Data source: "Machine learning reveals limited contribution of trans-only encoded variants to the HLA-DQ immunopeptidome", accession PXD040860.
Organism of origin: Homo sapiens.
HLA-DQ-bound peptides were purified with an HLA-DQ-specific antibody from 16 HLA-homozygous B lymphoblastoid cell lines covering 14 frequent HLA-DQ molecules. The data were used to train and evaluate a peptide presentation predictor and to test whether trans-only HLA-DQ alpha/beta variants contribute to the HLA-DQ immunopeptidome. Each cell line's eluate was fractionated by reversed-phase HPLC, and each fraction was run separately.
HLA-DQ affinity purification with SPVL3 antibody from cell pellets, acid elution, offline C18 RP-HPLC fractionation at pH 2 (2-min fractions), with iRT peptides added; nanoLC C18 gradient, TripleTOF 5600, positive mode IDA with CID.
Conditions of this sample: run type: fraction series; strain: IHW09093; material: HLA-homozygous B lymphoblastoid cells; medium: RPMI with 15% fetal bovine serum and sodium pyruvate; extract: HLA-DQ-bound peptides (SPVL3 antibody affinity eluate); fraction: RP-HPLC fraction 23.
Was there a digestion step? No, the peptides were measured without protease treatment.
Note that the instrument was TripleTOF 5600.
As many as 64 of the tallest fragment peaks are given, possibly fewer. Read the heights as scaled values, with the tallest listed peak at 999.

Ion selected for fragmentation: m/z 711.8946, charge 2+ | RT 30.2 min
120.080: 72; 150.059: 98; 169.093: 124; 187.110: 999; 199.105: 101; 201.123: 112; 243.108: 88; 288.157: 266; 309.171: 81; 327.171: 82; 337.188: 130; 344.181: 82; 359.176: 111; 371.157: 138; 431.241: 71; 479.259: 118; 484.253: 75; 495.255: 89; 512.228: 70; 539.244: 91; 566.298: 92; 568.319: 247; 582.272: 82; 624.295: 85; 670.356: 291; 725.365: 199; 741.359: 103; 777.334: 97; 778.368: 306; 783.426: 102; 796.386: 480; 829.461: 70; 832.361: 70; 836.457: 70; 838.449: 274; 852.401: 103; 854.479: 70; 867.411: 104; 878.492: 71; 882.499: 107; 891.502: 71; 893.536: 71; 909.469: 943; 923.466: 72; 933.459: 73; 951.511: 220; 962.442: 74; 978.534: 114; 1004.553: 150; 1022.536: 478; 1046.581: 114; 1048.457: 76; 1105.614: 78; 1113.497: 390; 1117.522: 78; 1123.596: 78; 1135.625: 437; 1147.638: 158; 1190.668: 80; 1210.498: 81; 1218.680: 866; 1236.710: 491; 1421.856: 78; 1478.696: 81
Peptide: APAPASATEILLTPA
Posterior probability: 0.99
Other contenders: none in contention
Modifications: none
Chemical formula: C64H107N15O21
Calculated monoisotopic mass: 1421.7766 Da
Precursor mass error: -1.4 ppm
Matched intensity: 47%
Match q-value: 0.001
Measured neutral mass: 1421.775 Da
Ion assignments:
120.080: 72 ?; 150.059: 98 ?; 169.093: 124 ?; 187.110: 999 y2+; 199.105: 101 ?; 201.123: 112 ?; 243.108: 88 ?; 288.157: 266 y3+; 309.171: 81 ?; 327.171: 82 ?; 337.188: 130 b4+; 344.181: 82 int(TEI); 359.176: 111 ?; 371.157: 138 ?; 431.241: 71 ?; 479.259: 118 ?; 484.253: 75 ?; 495.255: 89 b6+; 512.228: 70 ?; 539.244: 91 ?; 566.298: 92 b7+; 568.319: 247 ?; 582.272: 82 ?; 624.295: 85 ?; 670.356: 291 ?; 725.365: 199 ?; 741.359: 103 ?; 777.334: 97 ?; 778.368: 306 b9-H2O+; 783.426: 102 ?; 796.386: 480 b9+; 829.461: 70 ?; 832.361: 70 ?; 836.457: 70 ?; 838.449: 274 ?; 852.401: 103 ?; 854.479: 70 ?; 867.411: 104 ?; 878.492: 71 ?; 882.499: 107 ?; 891.502: 71 ?; 893.536: 71 ?; 909.469: 943 b10+; 923.466: 72 ?; 933.459: 73 ?; 951.511: 220 ?; 962.442: 74 ?; 978.534: 114 ?; 1004.553: 150 b11-H2O+; 1022.536: 478 b11+; 1046.581: 114 ?; 1048.457: 76 ?; 1105.614: 78 ?; 1113.497: 390 ?; 1117.522: 78 ?; 1123.596: 78 ?; 1135.625: 437 b12+; 1147.638: 158 ?; 1190.668: 80 ?; 1210.498: 81 ?; 1218.680: 866 b13-H2O+; 1236.710: 491 ?; 1421.856: 78 ?; 1478.696: 81 ?